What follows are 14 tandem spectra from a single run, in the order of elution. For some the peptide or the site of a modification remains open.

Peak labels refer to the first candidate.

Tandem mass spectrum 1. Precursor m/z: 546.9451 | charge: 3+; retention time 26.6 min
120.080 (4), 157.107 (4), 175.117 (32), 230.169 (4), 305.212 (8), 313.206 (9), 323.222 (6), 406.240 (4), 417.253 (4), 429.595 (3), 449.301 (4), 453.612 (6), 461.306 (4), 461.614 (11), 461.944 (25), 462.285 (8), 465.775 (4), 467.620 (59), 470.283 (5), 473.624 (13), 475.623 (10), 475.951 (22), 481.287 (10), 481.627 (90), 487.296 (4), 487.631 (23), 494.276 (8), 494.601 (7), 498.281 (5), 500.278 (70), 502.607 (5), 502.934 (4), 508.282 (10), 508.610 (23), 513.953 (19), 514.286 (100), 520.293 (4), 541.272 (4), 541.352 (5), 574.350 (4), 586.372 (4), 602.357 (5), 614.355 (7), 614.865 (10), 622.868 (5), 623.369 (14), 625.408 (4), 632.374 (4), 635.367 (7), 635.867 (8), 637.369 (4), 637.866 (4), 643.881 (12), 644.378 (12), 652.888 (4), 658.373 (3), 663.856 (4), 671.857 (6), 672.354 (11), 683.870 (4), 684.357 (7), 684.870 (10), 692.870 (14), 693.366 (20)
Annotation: nothing assigned
Shortlist: no confident match

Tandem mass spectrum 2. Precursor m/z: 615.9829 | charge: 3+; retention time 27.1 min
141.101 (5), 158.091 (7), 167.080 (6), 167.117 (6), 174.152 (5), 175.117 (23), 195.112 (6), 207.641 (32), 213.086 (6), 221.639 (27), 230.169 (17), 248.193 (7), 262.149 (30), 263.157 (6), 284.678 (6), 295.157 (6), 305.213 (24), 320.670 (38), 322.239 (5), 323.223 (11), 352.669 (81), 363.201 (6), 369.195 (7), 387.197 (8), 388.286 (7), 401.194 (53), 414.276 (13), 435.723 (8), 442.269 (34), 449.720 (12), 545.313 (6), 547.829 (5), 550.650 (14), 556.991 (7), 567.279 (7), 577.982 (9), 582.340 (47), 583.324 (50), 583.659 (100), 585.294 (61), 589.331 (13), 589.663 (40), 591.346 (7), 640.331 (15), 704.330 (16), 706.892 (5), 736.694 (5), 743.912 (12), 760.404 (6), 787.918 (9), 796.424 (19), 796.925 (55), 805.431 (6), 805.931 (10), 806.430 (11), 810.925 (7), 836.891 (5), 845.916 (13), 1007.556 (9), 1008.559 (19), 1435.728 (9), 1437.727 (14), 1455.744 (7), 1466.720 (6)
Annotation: y1-NH3 at 158.09 | y1 at 175.12 | b1^2 at 221.64 | y2 at 262.15 | whole tag at 305.21 | a1 at 414.28 | b1 at 442.27 | b4^2 at 547.83 | y5-H2O at 567.28 | b5-H3PO4^2 at 582.34 | parent-H3PO4^3 at 583.32 | parent-H3PO4^3 isotope at 583.66 | y5 at 585.29 | b8-H3PO4^2 at 743.91 | b7 at 1455.74
Shortlist:
  (+304.21)-HK(+304.21)GYS(+79.97)PPESR | 0.80

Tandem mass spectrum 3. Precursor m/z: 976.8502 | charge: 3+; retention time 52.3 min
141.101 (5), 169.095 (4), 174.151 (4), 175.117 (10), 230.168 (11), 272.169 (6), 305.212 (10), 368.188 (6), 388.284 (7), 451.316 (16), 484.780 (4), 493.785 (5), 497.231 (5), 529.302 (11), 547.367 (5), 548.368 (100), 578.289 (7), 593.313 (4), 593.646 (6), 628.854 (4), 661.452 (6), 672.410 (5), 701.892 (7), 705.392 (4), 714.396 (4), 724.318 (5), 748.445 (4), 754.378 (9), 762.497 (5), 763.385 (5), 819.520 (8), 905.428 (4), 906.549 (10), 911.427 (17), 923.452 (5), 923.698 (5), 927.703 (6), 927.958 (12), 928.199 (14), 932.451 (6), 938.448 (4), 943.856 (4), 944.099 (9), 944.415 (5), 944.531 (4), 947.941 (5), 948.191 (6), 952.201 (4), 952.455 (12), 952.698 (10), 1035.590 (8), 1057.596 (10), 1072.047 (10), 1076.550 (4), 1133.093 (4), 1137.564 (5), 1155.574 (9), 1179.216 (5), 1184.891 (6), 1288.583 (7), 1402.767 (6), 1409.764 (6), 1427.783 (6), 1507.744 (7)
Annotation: nothing assigned
Shortlist: no confident match

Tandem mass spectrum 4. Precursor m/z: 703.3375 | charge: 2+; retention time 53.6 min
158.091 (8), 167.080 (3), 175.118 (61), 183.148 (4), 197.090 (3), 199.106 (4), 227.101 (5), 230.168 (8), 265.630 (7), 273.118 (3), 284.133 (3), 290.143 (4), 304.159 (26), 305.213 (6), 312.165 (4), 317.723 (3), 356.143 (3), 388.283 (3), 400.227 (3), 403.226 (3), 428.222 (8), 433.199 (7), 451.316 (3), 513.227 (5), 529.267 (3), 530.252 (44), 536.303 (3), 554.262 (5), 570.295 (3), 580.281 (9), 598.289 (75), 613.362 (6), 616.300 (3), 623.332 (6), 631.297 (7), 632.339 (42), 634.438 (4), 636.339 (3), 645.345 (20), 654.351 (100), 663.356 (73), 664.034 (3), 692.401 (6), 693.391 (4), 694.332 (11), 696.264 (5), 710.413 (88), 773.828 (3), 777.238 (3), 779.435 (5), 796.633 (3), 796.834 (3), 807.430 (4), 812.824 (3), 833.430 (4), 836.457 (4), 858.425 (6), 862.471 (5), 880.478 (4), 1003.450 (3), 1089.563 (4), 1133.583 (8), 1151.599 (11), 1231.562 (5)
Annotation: nothing assigned
Shortlist: unassigned

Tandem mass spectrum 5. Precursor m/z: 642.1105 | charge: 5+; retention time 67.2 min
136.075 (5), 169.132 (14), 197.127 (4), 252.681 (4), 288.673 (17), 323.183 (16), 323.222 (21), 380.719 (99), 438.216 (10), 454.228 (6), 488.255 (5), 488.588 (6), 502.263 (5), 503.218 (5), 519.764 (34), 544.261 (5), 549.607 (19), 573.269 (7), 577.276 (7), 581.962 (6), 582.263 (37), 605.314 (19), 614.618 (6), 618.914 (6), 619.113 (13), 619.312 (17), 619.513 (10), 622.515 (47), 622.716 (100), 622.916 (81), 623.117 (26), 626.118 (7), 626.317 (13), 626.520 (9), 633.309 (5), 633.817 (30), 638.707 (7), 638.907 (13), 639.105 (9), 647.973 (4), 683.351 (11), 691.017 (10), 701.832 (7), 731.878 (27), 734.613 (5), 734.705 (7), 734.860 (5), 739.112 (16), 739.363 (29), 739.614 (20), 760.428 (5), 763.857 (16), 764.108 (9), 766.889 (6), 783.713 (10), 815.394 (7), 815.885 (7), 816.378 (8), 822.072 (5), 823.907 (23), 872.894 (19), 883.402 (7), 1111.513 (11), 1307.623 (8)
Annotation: nothing assigned
Shortlist: unassigned

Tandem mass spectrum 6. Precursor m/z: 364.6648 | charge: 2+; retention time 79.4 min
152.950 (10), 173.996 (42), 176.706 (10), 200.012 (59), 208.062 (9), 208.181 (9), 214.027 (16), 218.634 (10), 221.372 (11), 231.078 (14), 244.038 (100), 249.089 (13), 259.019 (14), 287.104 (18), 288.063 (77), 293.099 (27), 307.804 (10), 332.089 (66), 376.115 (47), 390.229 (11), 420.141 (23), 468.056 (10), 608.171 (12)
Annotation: nothing assigned
Shortlist: no confident match

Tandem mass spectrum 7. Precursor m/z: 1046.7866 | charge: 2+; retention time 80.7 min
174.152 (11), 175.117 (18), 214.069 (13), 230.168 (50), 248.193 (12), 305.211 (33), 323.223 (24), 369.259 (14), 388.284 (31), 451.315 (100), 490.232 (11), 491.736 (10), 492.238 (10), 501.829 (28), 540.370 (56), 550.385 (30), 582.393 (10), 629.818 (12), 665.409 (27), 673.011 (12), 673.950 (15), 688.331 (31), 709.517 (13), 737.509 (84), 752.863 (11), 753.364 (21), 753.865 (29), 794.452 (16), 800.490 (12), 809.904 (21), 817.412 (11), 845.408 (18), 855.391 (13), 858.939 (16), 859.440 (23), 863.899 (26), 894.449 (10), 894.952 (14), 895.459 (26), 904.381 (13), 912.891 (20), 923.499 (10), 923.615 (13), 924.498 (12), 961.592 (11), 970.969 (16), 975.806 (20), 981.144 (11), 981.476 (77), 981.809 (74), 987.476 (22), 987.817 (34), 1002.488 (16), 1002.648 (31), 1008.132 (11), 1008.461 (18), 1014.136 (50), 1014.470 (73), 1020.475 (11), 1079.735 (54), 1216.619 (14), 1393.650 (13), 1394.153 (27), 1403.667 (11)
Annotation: nothing assigned
Shortlist: unassigned

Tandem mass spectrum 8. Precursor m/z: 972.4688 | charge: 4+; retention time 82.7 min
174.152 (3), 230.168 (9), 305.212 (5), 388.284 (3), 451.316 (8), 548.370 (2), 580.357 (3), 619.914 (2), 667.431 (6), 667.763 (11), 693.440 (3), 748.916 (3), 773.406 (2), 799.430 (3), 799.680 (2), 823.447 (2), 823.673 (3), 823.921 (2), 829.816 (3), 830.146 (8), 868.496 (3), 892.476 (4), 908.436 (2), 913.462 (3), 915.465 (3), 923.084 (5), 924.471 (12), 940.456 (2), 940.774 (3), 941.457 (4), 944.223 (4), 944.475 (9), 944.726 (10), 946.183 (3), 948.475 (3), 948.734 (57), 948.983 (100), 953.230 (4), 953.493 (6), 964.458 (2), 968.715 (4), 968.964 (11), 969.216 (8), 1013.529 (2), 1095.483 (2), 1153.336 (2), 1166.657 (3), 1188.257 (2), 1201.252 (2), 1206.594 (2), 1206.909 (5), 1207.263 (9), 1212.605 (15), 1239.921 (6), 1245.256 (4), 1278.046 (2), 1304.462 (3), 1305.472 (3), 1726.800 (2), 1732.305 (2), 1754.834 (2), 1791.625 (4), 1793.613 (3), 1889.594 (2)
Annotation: whole tag at 305.21 | y1 at 451.32 | y2 at 580.36 | y3 at 693.44 | y12-NH3^2 at 940.46 | b8 at 1212.61 | b14 at 1754.83
Shortlist:
  (+304.21)-YLNEYGAPDAGGLEHVPLGWS(+79.97)YWYALEK(+304.21) | 0.20
  (+304.21)-YLNEYGAPDAGGLEHVPLGWSYWY(+79.97)ALEK(+304.21) | 0.15
  (+304.21)-YLNEYGAPDAGGLEHVPLGWSY(+79.97)WYALEK(+304.21) | 0.15

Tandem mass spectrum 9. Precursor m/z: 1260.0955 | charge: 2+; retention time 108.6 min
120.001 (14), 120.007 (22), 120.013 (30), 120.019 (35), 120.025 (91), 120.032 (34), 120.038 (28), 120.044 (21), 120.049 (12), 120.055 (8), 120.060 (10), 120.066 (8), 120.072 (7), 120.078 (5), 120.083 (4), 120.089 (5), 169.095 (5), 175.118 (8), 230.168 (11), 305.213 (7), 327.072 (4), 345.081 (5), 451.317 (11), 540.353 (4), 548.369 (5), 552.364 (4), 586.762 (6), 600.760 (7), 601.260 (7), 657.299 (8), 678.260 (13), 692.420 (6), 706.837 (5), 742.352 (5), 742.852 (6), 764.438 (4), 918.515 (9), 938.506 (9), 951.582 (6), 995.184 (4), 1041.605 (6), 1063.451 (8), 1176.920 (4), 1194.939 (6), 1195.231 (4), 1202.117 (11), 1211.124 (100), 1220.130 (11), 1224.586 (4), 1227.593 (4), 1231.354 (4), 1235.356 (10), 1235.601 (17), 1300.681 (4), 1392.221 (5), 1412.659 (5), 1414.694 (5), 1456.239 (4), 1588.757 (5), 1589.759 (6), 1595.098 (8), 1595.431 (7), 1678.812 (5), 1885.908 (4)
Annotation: nothing assigned
Shortlist: unassigned

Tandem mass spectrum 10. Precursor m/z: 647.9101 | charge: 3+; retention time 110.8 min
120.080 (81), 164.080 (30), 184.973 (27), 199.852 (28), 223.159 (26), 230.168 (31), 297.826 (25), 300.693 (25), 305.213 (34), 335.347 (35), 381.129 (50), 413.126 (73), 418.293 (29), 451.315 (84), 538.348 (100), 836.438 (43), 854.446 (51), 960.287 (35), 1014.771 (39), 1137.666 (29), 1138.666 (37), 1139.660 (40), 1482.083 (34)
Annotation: nothing assigned
Shortlist: unknown

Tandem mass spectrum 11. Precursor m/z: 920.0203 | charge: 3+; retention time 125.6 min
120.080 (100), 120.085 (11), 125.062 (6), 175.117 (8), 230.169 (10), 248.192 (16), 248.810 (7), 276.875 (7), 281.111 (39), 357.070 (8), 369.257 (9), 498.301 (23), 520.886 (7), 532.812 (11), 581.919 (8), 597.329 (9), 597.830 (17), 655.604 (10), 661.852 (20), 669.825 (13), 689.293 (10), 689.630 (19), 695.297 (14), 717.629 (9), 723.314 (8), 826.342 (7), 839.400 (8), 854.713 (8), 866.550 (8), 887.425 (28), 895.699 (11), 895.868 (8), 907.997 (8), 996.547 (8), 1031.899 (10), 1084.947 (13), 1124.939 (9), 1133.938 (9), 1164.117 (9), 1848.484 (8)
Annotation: nothing assigned
Shortlist: not identified

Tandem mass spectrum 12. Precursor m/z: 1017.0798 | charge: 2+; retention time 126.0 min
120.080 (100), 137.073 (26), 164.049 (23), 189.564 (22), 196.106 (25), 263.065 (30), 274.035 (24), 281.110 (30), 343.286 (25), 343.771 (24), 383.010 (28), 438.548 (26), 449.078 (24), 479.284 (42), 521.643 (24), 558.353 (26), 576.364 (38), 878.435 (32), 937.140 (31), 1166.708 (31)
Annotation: nothing assigned
Shortlist: none found

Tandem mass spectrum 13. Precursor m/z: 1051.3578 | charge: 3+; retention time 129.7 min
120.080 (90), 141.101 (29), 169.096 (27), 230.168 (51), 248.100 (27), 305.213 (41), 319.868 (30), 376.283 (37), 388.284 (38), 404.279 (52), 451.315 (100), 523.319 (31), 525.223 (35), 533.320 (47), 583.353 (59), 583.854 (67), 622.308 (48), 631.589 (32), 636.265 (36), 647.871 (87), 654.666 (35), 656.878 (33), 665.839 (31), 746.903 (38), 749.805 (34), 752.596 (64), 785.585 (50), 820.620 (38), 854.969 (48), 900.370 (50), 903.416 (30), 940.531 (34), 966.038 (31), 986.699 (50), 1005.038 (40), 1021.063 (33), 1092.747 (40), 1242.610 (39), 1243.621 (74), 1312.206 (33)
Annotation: nothing assigned
Shortlist: no confident match

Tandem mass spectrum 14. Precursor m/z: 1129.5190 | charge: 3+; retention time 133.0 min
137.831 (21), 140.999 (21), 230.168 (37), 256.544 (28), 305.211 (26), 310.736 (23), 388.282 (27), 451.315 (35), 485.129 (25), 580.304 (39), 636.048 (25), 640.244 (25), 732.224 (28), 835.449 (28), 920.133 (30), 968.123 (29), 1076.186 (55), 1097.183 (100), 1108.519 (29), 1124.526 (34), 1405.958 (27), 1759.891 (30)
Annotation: nothing assigned
Shortlist: none found

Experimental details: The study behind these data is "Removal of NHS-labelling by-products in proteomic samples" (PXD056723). Species listed for the study: Homo sapiens and Bos taurus. Tryptic digests labelled with TMTpro, quenched/treated with Tris, hydroxylamine or methylamine (or methanol, ammonium hydroxide for protein mix, 3 h); channels pooled and phosphopeptides enriched with magnetic Zr IMAC beads; LC-MS/MS on Orbitrap Ascend. Digestion of the proteins employed trypsin. The peptide ions were fragmented by HCD; the mass spectrometer was Orbitrap Ascend.